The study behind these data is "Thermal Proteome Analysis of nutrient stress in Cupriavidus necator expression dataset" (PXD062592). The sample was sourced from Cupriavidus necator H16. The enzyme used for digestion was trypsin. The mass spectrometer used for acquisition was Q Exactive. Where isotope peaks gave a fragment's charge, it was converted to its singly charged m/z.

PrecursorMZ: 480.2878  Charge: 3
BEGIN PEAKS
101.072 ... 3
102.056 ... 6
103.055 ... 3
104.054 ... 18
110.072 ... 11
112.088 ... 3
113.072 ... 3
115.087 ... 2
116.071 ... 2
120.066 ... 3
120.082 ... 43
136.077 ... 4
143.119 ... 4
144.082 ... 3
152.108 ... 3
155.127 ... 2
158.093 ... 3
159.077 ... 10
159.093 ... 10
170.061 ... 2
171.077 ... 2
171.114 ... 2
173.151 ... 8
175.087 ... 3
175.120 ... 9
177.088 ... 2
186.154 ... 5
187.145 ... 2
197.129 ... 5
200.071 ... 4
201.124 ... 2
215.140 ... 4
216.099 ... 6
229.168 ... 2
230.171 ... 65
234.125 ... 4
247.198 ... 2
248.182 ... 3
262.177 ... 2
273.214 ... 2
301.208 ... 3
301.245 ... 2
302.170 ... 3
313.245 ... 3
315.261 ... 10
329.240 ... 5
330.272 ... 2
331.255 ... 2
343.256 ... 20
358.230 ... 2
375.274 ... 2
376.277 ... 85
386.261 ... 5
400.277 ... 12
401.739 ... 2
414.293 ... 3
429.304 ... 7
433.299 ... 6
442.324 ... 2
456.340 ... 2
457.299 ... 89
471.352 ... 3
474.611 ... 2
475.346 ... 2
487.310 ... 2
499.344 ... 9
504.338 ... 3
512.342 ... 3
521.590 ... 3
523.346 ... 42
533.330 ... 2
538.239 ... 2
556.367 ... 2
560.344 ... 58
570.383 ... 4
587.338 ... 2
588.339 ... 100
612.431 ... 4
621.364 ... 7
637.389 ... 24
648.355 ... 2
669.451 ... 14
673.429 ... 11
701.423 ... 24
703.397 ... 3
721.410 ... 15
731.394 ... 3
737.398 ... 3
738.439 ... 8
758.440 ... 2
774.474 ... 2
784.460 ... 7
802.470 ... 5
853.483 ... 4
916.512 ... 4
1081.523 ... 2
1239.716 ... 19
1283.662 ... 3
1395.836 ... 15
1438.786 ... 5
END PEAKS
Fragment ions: 104.054 (Imm-M) | 120.082 (Imm-F) | 187.145 (internal LT-CO) | 197.129 (internal LT-H2O) | 215.140 (internal LT) | 216.099 (internal TN) | 230.171 (cleaved tag) | 262.177 (y2++) | 315.261 (a1+) | 343.256 (b1+) | 376.277 (y1+) | 400.277 (b2+) | 429.304 (a3+) | 457.299 (b3+) | 474.611 (p-NH3+++) | 523.346 (y2+) | 560.344 (a4+) | 588.339 (b4+) | 637.389 (y3+) | 673.429 (a5+) | 701.423 (b5+) | 721.410 (y4-NH3+) | 738.439 (y4+) | 774.474 (a6+) | 784.460 (b6-H2O+) | 802.470 (b6+) | 916.512 (b7+)
Interpretation: [TMT6plex]-LGGMLTNFK[TMT6plex] - very high, 99%
PTMs: a TMT 6/10/11-plex tag on the N-terminus and a TMT 6/10/11-plex tag on K9 | Precursor mass error: -0.3 ppm | Explained intensity: 70% | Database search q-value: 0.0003 | Source protein: Small ribosomal subunit protein uS2 (rpsB, Q0KA16) | Location: 96-104 | Neutral mass: 1437.842 Da | Order not fixed by the main ion series: none